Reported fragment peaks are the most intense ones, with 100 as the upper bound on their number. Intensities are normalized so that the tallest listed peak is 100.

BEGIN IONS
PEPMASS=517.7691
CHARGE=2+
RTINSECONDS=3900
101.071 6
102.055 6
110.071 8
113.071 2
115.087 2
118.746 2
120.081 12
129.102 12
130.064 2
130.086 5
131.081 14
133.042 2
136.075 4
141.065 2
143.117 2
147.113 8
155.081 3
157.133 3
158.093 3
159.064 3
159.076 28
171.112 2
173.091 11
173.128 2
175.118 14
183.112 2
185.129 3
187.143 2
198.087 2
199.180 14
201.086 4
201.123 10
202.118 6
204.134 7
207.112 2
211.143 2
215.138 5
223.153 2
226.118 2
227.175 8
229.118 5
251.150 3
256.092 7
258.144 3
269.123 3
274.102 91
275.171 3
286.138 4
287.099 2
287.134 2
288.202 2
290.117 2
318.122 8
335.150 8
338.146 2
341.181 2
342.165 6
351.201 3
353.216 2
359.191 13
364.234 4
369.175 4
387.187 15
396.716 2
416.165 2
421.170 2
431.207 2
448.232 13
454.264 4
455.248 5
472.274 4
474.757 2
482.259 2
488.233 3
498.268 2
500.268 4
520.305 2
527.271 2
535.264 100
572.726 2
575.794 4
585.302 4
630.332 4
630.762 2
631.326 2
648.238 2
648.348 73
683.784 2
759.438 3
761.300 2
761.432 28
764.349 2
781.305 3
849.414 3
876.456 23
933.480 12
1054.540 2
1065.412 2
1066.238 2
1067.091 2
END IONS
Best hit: TGDLLSLC(cam)R (0.99)
Modified residues: carbamidomethylation on C8
Monoisotopic mass: 1033.5226 Da
Matched intensity: 70%
Bond coverage: 8 of 8
Stretches of unproven order: none
Peak assignments: a2 = 131.081; imm C(cam) = 133.042; b2-H2O = 141.065; y1-NH3 = 158.093; b2 = 159.076; int(LS-CO) = 173.128; y1 = 175.118; int(LS-H2O) = 183.112; int(LL-CO) = 199.180; int(LS) = 201.123; int(LL) = 227.175; int(DL) = 229.118; b3-H2O = 256.092; b3 = 274.102; int(GDL) = 286.138; y2-NH3 = 318.122; y2 = 335.150; a4 = 359.191; b4-H2O = 369.175; b4 = 387.187; y3-NH3 = 431.207; y3 = 448.232; a5 = 472.274; b5-H2O = 482.259; b5 = 500.268; y4 = 535.264; y5-H2O = 630.332; y5-NH3 = 631.326; y5 = 648.348; y6 = 761.432; y7 = 876.456; y8 = 933.480

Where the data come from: The sample is from Marchantia polymorpha. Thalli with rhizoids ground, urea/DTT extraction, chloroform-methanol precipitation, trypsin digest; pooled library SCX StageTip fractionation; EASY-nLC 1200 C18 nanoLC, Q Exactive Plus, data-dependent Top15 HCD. Conditions of this sample: run type: fraction series; material: thallus with rhizoids; pooled conditions: Tak-1, Tak-2, Mpfer-1, Mpmri-1; extract: strong cation exchange fractionation; fraction: SCX fraction 7. Proteins were digested with trypsin. Peptides were fragmented with HCD and the spectra were recorded on Q Exactive Plus.